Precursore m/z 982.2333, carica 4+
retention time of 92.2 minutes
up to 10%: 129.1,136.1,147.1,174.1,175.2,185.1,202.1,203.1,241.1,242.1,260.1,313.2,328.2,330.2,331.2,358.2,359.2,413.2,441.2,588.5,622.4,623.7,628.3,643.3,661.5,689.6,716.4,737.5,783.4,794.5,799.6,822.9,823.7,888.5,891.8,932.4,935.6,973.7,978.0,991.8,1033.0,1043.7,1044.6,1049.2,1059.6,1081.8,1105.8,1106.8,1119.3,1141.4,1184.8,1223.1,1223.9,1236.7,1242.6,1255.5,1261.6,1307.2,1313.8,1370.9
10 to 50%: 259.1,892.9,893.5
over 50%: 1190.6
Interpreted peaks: 129.1 -> y1-H2O | 202.1 -> b2 | 259.1 -> b3 | 330.2 -> a4 | 358.2 -> b4 | 359.2 -> b4 isotope | 823.7 -> y14^2 | 935.6 -> y16^2 | 978.0 -> precursor-H2O^4 | 1043.7 -> y27^3 | 1059.6 -> y9 | 1141.4 -> b21^2 | 1190.6 -> y31^3 | 1242.6 -> y33^3 | 1370.9 -> y24^2
ID: NSGVPDDIFKLDDLSVLDLSHN[+0.9840]QLTECPRELENAK
Assignment confidence: 40%
Lower-ranked matches: NSGVPDDIFKLDDLSVLDLSHNQ[+0.9840]LTECPRELENAK (prob. 30%); NSGVPDDIFKLDDLSVLDLSHNQLTECPRELEN[+0.9840]AK (prob. 10%); something else (prob. 20%)
Too few site-determining ions to place the modification firmly.

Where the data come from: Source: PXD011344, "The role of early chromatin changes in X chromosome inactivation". Sample species: Mus musculus. Sample conditions: strain: TX1072 female embryonic stem cell line or derived clone; material: embryonic stem cell nuclear extract; extract: anti-FLAG immunoprecipitation, on-bead digest. Enzyme: trypsin. The peptide ions were fragmented by HCD; the mass spectrometer was Orbitrap Fusion. MS2 resolution: low (0.5 m/z tolerance).